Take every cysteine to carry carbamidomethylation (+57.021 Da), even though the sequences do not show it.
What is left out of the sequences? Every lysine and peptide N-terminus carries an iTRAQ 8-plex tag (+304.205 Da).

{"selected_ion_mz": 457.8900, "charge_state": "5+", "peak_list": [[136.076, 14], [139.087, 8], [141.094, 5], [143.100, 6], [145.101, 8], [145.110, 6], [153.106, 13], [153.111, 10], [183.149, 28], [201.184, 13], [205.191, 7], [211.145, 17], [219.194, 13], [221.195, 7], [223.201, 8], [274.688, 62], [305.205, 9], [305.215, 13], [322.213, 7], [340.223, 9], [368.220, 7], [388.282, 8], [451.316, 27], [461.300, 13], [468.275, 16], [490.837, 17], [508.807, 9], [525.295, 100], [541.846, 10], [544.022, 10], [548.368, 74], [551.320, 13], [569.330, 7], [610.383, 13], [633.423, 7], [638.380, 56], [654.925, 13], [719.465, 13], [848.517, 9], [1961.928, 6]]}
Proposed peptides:
- YGIP[Oxidation]LLGATVKPK: secure, 98%
Mods: oxidation on P4 | Theoretical neutral mass: 2284.4287 Da | Mass error: -6.6 ppm | Matched intensity: 62% | Backbone bonds with an ion: 7 of 12 | Neutral mass: 2284.414 Da
Annotation:
- b2, 525.295
- y2, 548.368
- y2^2, 274.688
- b3, 638.380
- y1, 451.316
- y3^2, 490.837
- b1, 468.275
- Imm-Y, 136.076
- whole tag, 305.215
- a3, 610.383
- y7^2, 654.925
- int(IP[Oxidation]L), 340.223
- int(TVK), 633.423
- int(P[Oxidation]LLGAT), 569.330

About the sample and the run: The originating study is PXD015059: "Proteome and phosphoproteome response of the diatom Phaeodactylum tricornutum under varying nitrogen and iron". Organism of origin: Phaeodactylum tricornutum. Conditions of this sample: material: cells; fraction: fraction 1. Recorded on LTQ Orbitrap Velos.